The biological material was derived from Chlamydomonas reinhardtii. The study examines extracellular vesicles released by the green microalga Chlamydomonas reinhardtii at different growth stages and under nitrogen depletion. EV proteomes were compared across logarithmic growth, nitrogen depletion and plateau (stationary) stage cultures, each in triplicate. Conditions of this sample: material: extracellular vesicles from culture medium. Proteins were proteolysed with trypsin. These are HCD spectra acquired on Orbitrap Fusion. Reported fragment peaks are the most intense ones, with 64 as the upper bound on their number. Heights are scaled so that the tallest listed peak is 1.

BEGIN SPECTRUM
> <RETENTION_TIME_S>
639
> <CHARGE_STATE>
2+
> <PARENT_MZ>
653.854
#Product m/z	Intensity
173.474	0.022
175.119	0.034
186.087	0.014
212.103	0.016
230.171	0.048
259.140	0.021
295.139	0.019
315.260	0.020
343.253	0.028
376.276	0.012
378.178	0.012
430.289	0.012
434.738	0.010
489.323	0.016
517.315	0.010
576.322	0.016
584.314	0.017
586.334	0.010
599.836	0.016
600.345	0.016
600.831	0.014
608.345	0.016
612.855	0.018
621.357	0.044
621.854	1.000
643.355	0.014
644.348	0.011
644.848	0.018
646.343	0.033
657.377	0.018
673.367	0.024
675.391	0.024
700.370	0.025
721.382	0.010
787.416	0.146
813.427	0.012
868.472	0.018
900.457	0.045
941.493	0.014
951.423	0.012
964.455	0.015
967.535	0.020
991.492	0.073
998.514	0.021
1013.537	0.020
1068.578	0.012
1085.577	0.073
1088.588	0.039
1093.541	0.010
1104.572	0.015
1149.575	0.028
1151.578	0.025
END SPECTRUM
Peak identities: y1 +R at 175.119 | y6 at 586.334 | y7 +G at 643.355 | y10 +SSM[+15.9949] at 964.455 | b1 +[+229.1629]-L at 343.253 | b2 +S at 430.289 | b3 +S at 517.315 | b5 +M[+15.9949]G at 721.382 | y2-NH3 at 259.140 | y9-CH4SO at 813.427 | y10-CH4SO at 900.457 | b4-H2O at 646.343 | b5-CH4SO at 657.377 | b8-CH4SO at 868.472 | b9-H2O at 1013.537 | a1 at 315.260 | a3 at 489.323 | parent-CH4SO++ at 621.854 | parent-H2O++ at 644.848 | whole tag at 230.171
Ranked matches: {"[+229.1629]-LSSM[+15.9949]GPGGVTR": "90%"}
Chemical formula: C51[13C]4H96N15[15N]O18S
Matched intensity: 63%
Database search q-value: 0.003
From protein: DNA-directed RNA polymerase subunit beta N-terminal section (rpoB1, Q8HTL6)
Precursor neutral mass: 1305.693 Da
Order not fixed by the main ion series: P6-T10